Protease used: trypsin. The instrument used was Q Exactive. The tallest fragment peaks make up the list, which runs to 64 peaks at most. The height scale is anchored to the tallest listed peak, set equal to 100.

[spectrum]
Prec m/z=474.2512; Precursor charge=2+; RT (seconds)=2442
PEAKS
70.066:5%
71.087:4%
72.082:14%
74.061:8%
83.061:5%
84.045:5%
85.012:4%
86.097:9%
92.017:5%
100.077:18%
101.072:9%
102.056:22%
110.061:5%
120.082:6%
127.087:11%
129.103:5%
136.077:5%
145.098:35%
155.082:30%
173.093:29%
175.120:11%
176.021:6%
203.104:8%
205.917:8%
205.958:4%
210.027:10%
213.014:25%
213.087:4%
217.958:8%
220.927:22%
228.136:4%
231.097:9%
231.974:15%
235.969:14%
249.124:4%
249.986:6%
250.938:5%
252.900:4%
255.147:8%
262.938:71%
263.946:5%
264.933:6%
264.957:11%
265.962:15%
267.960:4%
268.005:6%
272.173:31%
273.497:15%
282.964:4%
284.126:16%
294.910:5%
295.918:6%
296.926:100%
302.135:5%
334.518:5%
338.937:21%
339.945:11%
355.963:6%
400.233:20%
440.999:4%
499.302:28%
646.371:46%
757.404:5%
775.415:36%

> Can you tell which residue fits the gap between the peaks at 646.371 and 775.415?
Observed 129.044, residue mass 129.043, matched to glutamate (E).

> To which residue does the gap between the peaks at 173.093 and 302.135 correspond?
The interval measures 129.042 and matches glutamate (E), residue mass 129.043.

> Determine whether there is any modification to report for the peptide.
No.

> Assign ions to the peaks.
y1 at 175.120, y2 at 272.173, y3 at 400.233, y4 at 499.302, y5 at 646.371, y6 at 775.415, b2 at 173.093, b3 at 302.135, y2-NH3 at 255.147, y6-H2O at 757.404, b2-H2O at 155.082, b3-H2O at 284.126, a2 at 145.098, imm(P) at 70.066, imm(V) at 72.082, imm(T) at 74.061, imm(E-H2O) at 84.045, imm(Q) at 101.072, imm(E) at 102.056, imm(F) at 120.082

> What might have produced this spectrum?
ATEFVQPR
P(correct): 99%

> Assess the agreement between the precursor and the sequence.
The m/z should be 474.2509 in theory, so the error is +0.7 ppm.

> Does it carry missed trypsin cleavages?
No site was missed.

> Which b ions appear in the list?
b2 and b3.